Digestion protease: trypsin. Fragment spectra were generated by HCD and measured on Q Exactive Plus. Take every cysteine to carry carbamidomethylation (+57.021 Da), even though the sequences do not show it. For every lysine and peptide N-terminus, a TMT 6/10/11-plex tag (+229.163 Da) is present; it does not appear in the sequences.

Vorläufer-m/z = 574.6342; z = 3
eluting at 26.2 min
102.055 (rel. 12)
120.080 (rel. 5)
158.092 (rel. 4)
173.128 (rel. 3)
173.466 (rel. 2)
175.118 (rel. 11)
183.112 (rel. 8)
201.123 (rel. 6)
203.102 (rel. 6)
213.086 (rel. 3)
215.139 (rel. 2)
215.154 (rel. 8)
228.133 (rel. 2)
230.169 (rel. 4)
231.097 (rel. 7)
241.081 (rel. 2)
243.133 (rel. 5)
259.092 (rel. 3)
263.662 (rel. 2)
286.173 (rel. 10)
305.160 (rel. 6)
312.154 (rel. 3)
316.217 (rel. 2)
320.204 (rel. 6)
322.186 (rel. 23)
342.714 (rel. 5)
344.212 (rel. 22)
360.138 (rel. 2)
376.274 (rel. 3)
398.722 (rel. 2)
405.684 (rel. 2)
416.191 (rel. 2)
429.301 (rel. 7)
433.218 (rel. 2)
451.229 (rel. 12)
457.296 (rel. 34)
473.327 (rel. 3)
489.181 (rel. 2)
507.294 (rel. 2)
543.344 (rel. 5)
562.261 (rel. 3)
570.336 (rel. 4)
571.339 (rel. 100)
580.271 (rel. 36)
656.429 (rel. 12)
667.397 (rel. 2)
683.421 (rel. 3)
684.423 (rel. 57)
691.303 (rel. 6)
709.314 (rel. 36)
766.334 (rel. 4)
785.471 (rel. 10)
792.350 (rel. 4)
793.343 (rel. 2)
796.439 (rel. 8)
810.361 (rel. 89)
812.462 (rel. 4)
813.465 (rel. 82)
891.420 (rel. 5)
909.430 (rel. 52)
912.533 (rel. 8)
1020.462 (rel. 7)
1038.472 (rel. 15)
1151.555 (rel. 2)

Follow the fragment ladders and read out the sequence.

The precursor sits at m/z 574.6342 with charge 3+, so the neutral mass is 1720.881 Da.

The y ladder begins at 19.018 (water plus a proton) and is read from the C-terminus:
y1 175.118: +156.100 = R
y2 322.186: +147.068 = F
y3 451.229: +129.043 = E
y4 580.271: +129.042 = E
y5 709.314: +129.043 = E
y6 810.361: +101.047 = T
y7 909.430: +99.069 = V
y8 1038.472: +129.042 = E
y9 1151.555: +113.083 = L/I
The whole peptide (MH+) lies 570.33 above the last y ion, matching an unread stretch

From a start of one proton (1.007), the b ions read from the N-terminal end:
b1 344.212: +343.205 = N with the terminal +229.16
b2 457.296: +113.084 = L/I
b3 571.339: +114.043 = N
b4 684.423: +113.084 = L/I
b5 813.465: +129.042 = E
b6 912.533: +99.068 = V

The matched peptide reads NINLEVTEEEFR and has a calculated mass of 1720.883 Da. Telling L from I takes more than these masses.

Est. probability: 99%
Annotation: E immonium 102.055; F immonium 120.080; y1-17 158.092; internal VT-28 173.128; y1 175.118; internal VT-18 183.112; internal VT 201.123; internal TE-28 203.102; internal TE-18 213.086; internal LE-28 215.139; internal IN 228.133; whole tag 230.169; internal TE 231.097; internal EE-18 241.081; internal LE 243.133; internal EE 259.092; y2-17 305.160; a1 316.217; y2 322.186; b1 344.212; internal TEE 360.138; y6(2+) 405.684; a2 429.301; y3-18 433.218; y3 451.229; b2 457.296; internal TEEE 489.181; a3 543.344; y4-18 562.261; b3 571.339; y4 580.271; a4 656.429; b4-17 667.397; b4 684.423; y5-18 691.303; y5 709.314; a5 785.471; y6-18 792.350; b5-17 796.439; y6 810.361; b5 813.465; y7-18 891.420; y7 909.430; b6 912.533; y8-18 1020.462; y8 1038.472; y9 1151.555